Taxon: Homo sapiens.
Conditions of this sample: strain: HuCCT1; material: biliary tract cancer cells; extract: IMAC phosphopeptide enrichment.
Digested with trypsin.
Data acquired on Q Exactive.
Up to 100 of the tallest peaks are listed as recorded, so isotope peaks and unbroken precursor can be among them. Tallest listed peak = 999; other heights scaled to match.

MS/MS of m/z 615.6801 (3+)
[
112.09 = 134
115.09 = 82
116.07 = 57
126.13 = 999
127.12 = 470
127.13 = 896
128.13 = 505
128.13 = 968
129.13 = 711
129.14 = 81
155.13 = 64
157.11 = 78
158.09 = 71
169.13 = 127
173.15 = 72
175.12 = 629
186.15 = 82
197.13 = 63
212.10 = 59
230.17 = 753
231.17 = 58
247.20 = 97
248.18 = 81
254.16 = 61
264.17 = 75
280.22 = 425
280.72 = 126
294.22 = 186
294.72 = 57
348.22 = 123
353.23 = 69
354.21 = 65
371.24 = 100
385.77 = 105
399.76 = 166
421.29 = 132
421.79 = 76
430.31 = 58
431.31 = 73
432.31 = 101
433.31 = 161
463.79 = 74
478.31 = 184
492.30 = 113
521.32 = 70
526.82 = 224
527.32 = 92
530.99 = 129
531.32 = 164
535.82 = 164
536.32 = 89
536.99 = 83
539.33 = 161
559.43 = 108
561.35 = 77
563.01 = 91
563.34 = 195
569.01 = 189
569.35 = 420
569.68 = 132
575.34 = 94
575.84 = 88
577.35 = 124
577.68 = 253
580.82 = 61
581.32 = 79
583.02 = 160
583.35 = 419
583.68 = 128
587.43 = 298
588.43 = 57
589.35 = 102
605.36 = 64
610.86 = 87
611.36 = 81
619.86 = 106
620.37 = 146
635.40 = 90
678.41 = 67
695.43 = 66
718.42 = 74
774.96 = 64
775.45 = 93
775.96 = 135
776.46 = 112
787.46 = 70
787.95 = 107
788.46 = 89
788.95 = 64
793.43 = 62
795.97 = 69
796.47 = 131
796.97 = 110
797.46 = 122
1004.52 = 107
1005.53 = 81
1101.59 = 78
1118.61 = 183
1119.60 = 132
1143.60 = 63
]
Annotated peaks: y1 +R = 175.12; y4^2+ +PVR = 264.17; y6 +PA = 695.43; y6^2+ = 348.22; b1 +(tmt)-K(tmt) = 587.43; b1^2+ = 294.22; b3^2+ +PN = 399.76; b5^2+ +AG = 463.79; b6^2+ +G = 492.30; y1-H2O = 157.11; y1-NH3 = 158.09; y6-NH3 = 678.41; y12-H3PO4^2+ = 580.82; b7-H3PO4^2+ = 526.82; b8-H3PO4^2+ = 575.34; b9-H3PO4^2+ = 610.86; a1 = 559.43; prec-H3PO4^3+ = 583.02; internal PVR = 353.23; internal PAPVR = 521.32; R-NH3 immonium = 112.09; cleaved tag = 230.17; tag reporter = 126.13; tag reporter = 127.12; tag reporter = 127.13; tag reporter = 128.13; tag reporter = 128.13; tag reporter = 129.13; tag reporter = 129.14; cleaved tag isotope = 231.17; b1^2+ isotope = 294.72; b7-H3PO4^2+ isotope = 527.32; b8-H3PO4^2+ isotope = 575.84; y12-H3PO4^2+ isotope = 581.32; b1 isotope = 588.43; b9-H3PO4^2+ isotope = 611.36
Suggested sequence: (tmt)-K(tmt)PNAGGS(ph)PAPVRR (confidence 99%)
Chemical formula: C71[13C]8H136N23[15N]2O23P; Monoisotopic mass: 1844.0188 Da; Mass error: -0.2 ppm; Bond coverage: 7 of 12; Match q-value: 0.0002